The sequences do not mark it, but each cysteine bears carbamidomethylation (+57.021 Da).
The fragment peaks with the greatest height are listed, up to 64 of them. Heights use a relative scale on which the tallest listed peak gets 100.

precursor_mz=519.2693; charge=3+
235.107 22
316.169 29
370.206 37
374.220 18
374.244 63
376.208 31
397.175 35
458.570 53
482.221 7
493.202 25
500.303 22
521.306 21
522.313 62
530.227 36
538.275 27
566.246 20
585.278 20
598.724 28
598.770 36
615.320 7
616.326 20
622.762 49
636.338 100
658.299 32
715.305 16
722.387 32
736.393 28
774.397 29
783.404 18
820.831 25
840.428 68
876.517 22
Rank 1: WKGGVSTGFDFVQK (90%)
PTMs: none
Calculated mass: 1554.7831 Da
Explained intensity: 27%
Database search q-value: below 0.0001
Protein's organism: Flavobacterium johnsoniae
Order not fixed by the main ion series: W1-S6, V12-K14
Interpreted peaks: 374.244 y3, 521.306 y4, 636.338 y5, 783.404 y6, 840.428 y7, 615.320 b6

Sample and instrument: The biological source of the sample is Flavobacterium johnsoniae. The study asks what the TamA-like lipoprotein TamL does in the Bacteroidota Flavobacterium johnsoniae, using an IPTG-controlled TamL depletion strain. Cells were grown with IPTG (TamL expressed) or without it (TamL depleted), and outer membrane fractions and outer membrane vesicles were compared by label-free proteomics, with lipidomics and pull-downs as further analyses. Digestion of the proteins employed trypsin. Measured on timsTOF Pro.